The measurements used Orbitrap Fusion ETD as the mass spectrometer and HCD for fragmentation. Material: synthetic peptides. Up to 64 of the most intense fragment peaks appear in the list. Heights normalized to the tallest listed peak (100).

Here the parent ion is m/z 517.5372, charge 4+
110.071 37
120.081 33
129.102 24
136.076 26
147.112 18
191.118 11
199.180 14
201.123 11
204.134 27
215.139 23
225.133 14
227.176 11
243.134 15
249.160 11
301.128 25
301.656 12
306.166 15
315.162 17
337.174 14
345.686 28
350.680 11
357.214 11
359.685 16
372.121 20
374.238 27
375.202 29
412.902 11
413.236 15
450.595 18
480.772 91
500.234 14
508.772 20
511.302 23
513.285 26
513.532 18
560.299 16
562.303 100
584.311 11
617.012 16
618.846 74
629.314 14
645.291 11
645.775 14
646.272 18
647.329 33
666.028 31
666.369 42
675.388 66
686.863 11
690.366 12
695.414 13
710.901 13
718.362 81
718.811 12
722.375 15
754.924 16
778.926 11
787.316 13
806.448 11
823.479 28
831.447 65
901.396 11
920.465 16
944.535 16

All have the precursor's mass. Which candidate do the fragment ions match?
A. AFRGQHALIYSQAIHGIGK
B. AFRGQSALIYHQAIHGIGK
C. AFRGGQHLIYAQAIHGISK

Answer: B
The b and y ions that match come to 14 for A, 25 for B and 4 for C.

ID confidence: firm, 99%
Assignments:
y10++: 562.303
y9++: 480.772
b7: 718.362
y11++: 618.846
y12++: 675.388
b8: 831.447
y18+++ M+1: 666.369
H immonium: 110.071
F immonium: 120.081
b6: 647.329
y18+++: 666.028
y8: 823.479
y2: 204.134
y4: 374.238
Y immonium: 136.076
precursor-NH3++++: 513.285
internal YH: 301.128
y1-H2O: 129.102
y5: 511.302
precursor-NH3++++ M+1: 513.532
y12+++: 450.595
y1: 147.112
b6-H2O++: 315.162
b5: 560.299
y17+++: 617.012
b7++: 359.685
b9: 944.535
y11+++ M+1: 413.236
b13++: 722.375
b6-H2O: 629.314
internal LI-CO: 199.180
y13++: 710.901
y7: 695.414
a7: 690.366
internal LI: 227.176
b14++: 778.926
b7-H2O++: 350.680
y8-NH3: 806.448
b16+++: 584.311
y11+++: 412.902
a2: 191.118
b12++: 686.863